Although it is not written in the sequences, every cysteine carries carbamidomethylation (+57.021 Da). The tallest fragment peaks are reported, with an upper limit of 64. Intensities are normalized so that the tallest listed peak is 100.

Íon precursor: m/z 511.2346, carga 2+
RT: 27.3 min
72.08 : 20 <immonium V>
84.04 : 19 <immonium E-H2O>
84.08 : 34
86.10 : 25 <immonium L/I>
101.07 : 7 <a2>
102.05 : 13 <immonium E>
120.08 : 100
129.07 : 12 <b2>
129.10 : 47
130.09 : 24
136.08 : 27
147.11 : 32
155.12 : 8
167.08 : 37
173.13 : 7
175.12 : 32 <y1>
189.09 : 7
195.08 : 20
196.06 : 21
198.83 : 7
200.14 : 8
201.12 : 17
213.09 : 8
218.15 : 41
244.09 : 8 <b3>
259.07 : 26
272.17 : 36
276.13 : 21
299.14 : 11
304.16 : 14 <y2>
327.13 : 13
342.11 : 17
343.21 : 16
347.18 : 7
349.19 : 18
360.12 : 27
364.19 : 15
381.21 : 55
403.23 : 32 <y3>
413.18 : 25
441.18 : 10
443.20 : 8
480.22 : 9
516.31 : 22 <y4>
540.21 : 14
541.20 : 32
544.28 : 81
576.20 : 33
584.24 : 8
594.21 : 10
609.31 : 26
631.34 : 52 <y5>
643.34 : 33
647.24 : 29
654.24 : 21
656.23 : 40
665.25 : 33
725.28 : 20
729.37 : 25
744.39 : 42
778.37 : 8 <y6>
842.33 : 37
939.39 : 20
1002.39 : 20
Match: AGDM(ox)DLVER, 90%
PTMs: oxidation on M4 | Elemental formula: C40H68N12O17S | Calculated monoisotopic mass: 1020.4546 Da | Precursor error: +0.0 ppm | Cleavages seen: 7 of 8 | Source protein: Pentatricopeptide repeat-containing protein (A0A3Q0KQE9) | Position in protein: 98-106 | Species: Schistosoma mansoni
Further peaks fit a co-eluting peptide: EM(ox)TVYYAK, 2+, precursor 510.74. Ions: y1 147.11, y2 218.15, y3 381.21, y4 544.28, y5 643.34, y6 744.39

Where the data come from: The sample under study is from Schistosoma mansoni. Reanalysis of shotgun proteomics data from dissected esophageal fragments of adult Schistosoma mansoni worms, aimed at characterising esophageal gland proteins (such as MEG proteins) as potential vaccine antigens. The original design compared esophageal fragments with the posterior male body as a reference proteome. Conditions of this sample: material: esophageal fragment of adult worm; time: adult, 45 days after mouse infection. Digestion protease: trypsin. MS/MS acquired on Q Exactive HF.